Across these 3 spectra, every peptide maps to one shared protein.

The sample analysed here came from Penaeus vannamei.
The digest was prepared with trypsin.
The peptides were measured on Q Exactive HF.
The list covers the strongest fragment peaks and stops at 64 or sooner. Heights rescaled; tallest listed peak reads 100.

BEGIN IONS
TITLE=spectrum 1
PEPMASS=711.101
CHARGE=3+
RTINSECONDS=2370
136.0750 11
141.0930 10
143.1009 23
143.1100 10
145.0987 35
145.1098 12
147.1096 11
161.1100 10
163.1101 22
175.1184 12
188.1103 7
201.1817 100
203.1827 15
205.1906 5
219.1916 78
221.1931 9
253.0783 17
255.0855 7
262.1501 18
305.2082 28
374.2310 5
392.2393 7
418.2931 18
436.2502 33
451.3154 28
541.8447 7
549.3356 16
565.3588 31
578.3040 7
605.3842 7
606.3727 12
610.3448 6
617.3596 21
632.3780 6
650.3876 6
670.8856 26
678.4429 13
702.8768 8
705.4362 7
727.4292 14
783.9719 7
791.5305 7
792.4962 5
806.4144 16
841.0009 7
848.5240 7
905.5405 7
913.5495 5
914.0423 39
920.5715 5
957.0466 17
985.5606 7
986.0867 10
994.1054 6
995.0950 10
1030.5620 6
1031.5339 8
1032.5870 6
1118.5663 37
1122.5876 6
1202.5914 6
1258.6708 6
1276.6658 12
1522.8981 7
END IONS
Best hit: [iTRAQ8plex]-MLTK[iTRAQ8plex]EEILNK[iTRAQ8plex]
Reliability: confident
Matched peaks: y1 451.3154, y2 565.3588, y3 678.4429, y4 791.5305, y5 920.5715, y9 2+ 848.5240, b1 436.2502, b2 549.3356, b3 650.3876, b4 2+ 541.8447, b5 2+ 606.3727, b6 2+ 670.8856, b7 2+ 727.4292, b8 2+ 783.9719, b9 2+ 841.0009, y6-NH3 1032.5870, b3-H2O 632.3780

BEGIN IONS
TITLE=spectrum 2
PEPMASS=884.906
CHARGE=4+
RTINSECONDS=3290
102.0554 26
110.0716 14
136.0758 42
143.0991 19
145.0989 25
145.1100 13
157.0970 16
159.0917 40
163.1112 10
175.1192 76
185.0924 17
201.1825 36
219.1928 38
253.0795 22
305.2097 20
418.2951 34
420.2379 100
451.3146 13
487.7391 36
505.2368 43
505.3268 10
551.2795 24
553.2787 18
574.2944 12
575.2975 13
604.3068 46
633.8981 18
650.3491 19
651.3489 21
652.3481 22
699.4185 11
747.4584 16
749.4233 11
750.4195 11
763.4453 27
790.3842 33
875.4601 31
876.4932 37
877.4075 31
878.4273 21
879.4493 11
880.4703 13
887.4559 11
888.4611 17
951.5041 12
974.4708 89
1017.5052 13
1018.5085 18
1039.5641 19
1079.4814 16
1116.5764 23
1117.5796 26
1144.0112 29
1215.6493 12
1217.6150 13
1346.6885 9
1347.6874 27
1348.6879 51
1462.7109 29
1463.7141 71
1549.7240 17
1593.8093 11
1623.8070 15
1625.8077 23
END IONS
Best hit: [iTRAQ8plex]-ISLEEYIGDMYHGDDDEFEPSWVSNER
Reliability: probable
Matched peaks: y1 175.1192, y4 505.2368, y5 604.3068, y6 790.3842, y7 877.4075, y8 974.4708, y8 2+ 487.7391, b1 418.2951, b2 505.3268, b4 747.4584, b5 876.4932, b6 1039.5641, b12 2+ 878.4273, b16 2+ 1079.4814, b17 2+ 1144.0112, immonium E 102.0554, immonium H 110.0716, immonium Y 136.0758, immonium W 159.0917

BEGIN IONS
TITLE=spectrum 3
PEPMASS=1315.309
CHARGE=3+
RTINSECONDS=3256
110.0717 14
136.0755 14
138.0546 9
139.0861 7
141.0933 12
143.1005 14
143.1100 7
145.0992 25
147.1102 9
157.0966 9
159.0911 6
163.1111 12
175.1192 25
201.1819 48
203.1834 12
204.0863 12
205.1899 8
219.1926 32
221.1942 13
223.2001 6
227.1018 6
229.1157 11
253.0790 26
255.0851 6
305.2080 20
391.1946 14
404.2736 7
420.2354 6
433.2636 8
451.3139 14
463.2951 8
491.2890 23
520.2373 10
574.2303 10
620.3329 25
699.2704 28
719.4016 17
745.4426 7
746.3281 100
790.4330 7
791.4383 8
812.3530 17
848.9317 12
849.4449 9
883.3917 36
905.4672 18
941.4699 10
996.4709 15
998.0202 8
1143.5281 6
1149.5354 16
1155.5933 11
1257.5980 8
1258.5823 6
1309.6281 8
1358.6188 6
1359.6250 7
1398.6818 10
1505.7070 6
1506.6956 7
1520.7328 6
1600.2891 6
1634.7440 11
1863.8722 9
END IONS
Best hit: [iTRAQ8plex]-WEVADEDK[iTRAQ8plex]DNALSLDEFTNFLHPEESER
Reliability: confident
Matched peaks: y1 175.1192, y3 391.1946, y4 520.2373, y6 746.3281, y7 883.3917, y8 996.4709, y9 1143.5281, y10 1257.5980, y11 1358.6188, y12 1505.7070, y13 1634.7440, b1 491.2890, b2 620.3329, b3 719.4016, b4 790.4330, b5 905.4672, b7 1149.5354, b9 2+ 848.9317, b11 2+ 941.4699, b12 2+ 998.0202, b15 2+ 1155.5933, a1 463.2951, precursor-NH3 3+ 1309.6281, internal-PE 227.1018, internal-EV 229.1157, immonium H 110.0717, immonium W 159.0911, y11 isotope 1359.6250

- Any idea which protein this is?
  Reticulocalbin-3 (C7M84_022967, A0A3R7PEJ3).

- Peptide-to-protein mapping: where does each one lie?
  WEVADEDKDNALSLDEFTNFLHPEESER (26-53), ISLEEYIGDMYHGDDDEFEPSWVSNER (74-100), MLTKEEILNK (150-159).

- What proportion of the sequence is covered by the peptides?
  That is 65 of 181 residues, so 36%.